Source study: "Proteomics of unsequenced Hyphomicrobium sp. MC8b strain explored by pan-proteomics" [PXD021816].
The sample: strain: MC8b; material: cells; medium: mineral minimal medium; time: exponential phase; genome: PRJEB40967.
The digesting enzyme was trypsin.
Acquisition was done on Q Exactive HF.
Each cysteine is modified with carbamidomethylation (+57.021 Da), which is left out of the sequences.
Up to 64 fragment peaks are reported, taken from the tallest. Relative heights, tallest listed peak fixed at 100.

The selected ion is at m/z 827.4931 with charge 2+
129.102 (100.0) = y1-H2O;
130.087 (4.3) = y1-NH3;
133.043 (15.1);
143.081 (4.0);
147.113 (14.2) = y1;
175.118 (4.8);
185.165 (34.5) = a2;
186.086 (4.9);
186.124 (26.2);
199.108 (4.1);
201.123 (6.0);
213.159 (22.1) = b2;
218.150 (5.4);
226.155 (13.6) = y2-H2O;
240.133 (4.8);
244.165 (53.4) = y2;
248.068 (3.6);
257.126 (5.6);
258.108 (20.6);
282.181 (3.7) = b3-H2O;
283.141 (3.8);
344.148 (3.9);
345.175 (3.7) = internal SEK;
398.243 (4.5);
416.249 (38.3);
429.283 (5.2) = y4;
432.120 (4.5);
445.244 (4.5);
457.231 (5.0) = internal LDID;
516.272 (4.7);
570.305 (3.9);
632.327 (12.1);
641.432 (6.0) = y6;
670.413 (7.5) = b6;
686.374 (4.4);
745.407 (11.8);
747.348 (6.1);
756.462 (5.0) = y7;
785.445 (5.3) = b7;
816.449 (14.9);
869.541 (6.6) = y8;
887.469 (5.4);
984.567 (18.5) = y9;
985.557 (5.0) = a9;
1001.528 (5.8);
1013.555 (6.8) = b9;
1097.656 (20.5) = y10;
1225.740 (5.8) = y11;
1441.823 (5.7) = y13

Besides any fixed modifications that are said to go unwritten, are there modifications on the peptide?
None.

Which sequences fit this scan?
#1 IVSEKLDIDLVGKPK - 99%

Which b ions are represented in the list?
b2, b6, b7 and b9.

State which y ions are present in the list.
y1, y2, y4, y6, y7, y8, y9, y10, y11 and y13.